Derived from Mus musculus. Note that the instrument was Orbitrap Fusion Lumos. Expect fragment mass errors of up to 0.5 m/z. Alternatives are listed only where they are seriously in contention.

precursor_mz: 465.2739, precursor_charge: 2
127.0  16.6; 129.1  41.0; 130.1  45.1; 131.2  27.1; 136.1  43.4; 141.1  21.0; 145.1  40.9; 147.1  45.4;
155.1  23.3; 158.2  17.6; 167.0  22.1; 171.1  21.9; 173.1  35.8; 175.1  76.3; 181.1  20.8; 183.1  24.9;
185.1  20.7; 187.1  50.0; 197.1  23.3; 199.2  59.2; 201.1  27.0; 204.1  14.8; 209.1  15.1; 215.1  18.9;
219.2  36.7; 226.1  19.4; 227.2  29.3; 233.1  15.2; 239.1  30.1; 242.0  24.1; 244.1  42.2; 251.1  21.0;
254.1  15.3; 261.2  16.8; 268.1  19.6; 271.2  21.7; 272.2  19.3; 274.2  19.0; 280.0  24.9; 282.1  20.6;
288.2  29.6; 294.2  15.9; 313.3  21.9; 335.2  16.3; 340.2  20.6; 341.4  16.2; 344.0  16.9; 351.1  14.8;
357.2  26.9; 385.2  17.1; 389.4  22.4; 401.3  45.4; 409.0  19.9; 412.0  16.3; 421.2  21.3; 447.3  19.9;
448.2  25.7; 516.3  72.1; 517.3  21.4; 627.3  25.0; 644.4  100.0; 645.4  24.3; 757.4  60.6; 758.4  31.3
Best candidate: ATIDLAK(ac)R
How sure: highly likely, 95%
Other candidates: none found
PTMs: acetylation on K7; Mass error: -1.0 ppm; Share of listed intensity explained: 26%; Bonds covered: 4 of 7; Order taken from the database: A1-T2, L5-K7
Ion assignments: 145.1 = a2 | 155.1 = b2-H2O | 173.1 = b2 | 175.1 = y1 | 268.1 = b3-H2O | 401.3 = b4 | 627.3 = y5-NH3 | 644.4 = y5 | 645.4 = y5 isotope | 757.4 = y6 | 758.4 = y6 isotope